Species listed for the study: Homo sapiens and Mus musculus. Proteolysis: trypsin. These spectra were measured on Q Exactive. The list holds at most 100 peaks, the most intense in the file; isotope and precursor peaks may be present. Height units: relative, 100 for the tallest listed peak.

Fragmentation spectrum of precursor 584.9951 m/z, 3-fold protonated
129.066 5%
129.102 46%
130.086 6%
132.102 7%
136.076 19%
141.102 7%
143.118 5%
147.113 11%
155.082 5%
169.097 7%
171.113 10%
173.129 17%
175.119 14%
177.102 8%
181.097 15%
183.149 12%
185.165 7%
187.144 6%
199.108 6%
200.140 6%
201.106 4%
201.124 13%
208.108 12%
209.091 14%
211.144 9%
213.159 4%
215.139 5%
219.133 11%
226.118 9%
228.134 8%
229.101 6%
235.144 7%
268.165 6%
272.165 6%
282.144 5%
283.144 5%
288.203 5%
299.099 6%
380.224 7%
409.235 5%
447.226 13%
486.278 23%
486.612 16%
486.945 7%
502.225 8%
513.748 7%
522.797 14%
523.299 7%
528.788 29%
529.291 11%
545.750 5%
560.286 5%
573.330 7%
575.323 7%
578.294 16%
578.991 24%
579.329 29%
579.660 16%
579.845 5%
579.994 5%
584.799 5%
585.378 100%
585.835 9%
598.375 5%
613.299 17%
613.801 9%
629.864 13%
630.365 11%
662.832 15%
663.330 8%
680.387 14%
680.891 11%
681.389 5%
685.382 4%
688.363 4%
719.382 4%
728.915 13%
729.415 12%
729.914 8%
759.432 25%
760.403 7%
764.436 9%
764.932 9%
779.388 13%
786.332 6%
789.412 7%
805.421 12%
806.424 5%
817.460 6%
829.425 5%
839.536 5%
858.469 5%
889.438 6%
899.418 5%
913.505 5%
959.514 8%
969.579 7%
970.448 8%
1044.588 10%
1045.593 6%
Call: QPAPTTIGGLNKKPMSL, probability 0.99
Modifications: none | Explained intensity: 38% | Backbone bonds with an ion: 10 of 16 | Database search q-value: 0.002 | Protein match: Microtubule-associated protein 4 (MAP4, P27816) | Protein's organism: Homo sapiens | Neutral mass: 1751.963 Da | Peptide ends: one end was not made by the enzyme | Order not shown by the fragments: Q1-P2, T6-I7, G8-L10, N11-K12, P14-M15
Annotated peaks: y1 +L at 132.102, y2 +S at 219.133, y4 +PM at 447.226, y5 +K at 575.323, y7 +NK at 817.460, y7^2 at 409.235, y10 +GGL at 1044.588, y10^2 at 522.797, y12^2 +TI at 629.864, y13^2 +T at 680.387, y14^2 +P at 728.915, y14^3 at 486.278, y15^2 +A at 764.436, b2 +QP at 226.118, y2-H2O at 201.124, b2-H2O at 208.108, b2-NH3 at 209.091, b6-H2O at 578.294, b9-H2O at 805.421, p-H2O^3 at 578.991, int IGG at 228.134, y14^3 13C at 486.612, y14^3 13C2 at 486.945, y10^2 13C at 523.299, p-H2O^3 13C at 579.329, p-H2O^3 13C2 at 579.660, p-H2O^3 13C3 at 579.994, y12^2 13C at 630.365, y13^2 13C at 680.891, y13^2 13C2 at 681.389, y14^2 13C at 729.415, y14^2 13C2 at 729.914, y15^2 13C at 764.932, b9-H2O 13C at 806.424, y10 13C at 1045.593